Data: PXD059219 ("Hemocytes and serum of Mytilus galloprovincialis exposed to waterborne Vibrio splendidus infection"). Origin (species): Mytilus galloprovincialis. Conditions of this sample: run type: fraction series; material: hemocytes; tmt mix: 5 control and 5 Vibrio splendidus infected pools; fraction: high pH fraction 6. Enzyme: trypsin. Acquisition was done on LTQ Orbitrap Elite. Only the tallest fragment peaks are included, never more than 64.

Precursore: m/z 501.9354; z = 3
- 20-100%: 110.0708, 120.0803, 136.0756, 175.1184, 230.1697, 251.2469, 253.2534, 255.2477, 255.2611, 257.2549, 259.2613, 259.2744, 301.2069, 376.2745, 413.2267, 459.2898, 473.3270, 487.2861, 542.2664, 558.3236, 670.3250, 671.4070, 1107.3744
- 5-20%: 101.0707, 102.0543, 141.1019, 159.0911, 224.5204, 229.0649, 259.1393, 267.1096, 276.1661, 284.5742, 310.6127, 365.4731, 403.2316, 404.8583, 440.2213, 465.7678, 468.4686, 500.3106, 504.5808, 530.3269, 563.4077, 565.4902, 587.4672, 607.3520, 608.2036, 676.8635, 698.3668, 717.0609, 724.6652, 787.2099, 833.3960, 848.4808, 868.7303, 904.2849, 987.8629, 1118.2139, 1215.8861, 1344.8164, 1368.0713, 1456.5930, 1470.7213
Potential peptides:
  (tmt)-AWALYQEHTR, 99%
Modified residues: a TMT 6/10/11-plex tag on the N-terminus | Chemical formula: C66[13C]4H103N18[15N]O18 | Calculated mass: 1502.7833 Da | Mass error: +0.7 ppm | Bond coverage: 9 of 9 | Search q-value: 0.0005 | Source protein: Uncharacterized protein (AM593_01137, A0A3L5TU71) | Location: 40-49 | Species: Mytilus galloprovincialis | Neutral mass: 1502.784 Da | Order not shown by the fragments: none
Interpreted peaks:
558.3236 b3
136.0756 imm. Y
230.1697 tag ion
487.2861 b2
175.1184 y1
110.0708 imm. H
671.4070 b4
542.2664 y4
301.2069 b1
670.3250 y5
413.2267 y3
459.2898 a2
276.1661 y2
159.0911 imm. W
530.3269 a3
833.3960 y6
101.0707 imm. Q
102.0543 imm. E
259.1393 y2-NH3